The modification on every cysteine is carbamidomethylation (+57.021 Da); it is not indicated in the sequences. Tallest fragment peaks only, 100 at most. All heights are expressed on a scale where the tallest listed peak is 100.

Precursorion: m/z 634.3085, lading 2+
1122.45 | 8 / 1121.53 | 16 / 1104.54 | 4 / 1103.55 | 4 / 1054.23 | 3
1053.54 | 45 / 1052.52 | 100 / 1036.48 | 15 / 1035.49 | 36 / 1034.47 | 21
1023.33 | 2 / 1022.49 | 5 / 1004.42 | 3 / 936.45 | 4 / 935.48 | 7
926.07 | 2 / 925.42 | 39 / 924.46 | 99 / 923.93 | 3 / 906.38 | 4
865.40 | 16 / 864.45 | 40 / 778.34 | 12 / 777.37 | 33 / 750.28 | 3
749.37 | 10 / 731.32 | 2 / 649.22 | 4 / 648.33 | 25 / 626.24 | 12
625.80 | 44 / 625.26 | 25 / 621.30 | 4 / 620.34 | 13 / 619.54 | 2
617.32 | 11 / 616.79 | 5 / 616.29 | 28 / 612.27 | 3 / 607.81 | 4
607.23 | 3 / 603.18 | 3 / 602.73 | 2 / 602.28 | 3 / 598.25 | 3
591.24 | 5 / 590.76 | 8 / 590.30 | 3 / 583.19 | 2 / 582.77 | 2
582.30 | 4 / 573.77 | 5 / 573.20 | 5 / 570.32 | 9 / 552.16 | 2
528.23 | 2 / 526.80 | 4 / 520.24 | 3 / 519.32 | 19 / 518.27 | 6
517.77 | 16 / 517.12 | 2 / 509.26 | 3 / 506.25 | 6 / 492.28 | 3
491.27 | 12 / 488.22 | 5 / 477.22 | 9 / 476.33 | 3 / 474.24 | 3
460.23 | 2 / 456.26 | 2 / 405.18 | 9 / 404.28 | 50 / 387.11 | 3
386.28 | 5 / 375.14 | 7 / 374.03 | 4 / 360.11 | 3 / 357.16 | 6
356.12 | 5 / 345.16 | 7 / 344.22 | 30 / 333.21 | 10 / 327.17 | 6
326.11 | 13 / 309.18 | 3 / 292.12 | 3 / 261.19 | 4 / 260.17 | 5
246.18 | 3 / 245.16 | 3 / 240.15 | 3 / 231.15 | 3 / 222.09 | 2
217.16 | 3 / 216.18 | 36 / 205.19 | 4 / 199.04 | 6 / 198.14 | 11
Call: SKQFEEDASVK (very high, 99%)
Chemical formula: C54H86N14O21
Bond coverage: 10 of 10
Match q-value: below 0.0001
From protein: Small ribosomal subunit protein uS10 domain-containing protein (AB1Y20_010731, A0AB34ITM2)
Position in protein: 16-26
Organism: Prymnesium parvum
Precursor neutral mass: 1266.602 Da
Order not shown by the fragments: none
Fragment matches:
y2	246.18
y3	333.21
y4	404.28
y5	519.32
y6	648.33
y7	777.37
y8	924.46
y9	1052.52
y10²⁺	590.76
b2	216.18
b3	344.22
b4	491.27
b5	620.34
b6	749.37
b7	864.45
b8	935.48
b9	1022.49
b10	1121.53
y4-H2O	386.28
y8-H2O	906.38
y9-H2O	1034.47
y9-NH3	1035.49
y9-H2O²⁺	517.77
b2-H2O	198.14
b3-H2O	326.11
b4-NH3	474.24
b5-H2O	602.28
b6-H2O	731.32
b9-H2O	1004.42
b10-H2O	1103.55
precursor-H2O²⁺	625.80
y4 isotope	405.18
b4 isotope	492.28
y5 isotope	520.24
b5 isotope	621.30
y6 isotope	649.22
b6 isotope	750.28
y7 isotope	778.34
b7 isotope	865.40
y8 isotope	925.42
b8 isotope	936.45
b9 isotope	1023.33
y9-NH3 isotope	1036.48
y9 isotope	1053.54
b10 isotope	1122.45

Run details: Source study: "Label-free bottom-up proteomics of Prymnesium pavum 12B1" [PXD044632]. Derived from Prymnesium parvum. Conditions of this sample: strain: 12B1; material: lyophilized cell pellet; extract: tryptic peptides (urea/SDS lysate). Digestion was done with trypsin. Peptides were fragmented with CID and the spectra were recorded on Orbitrap Fusion. Fragments were measured at unit resolution, so match them within 0.5 m/z.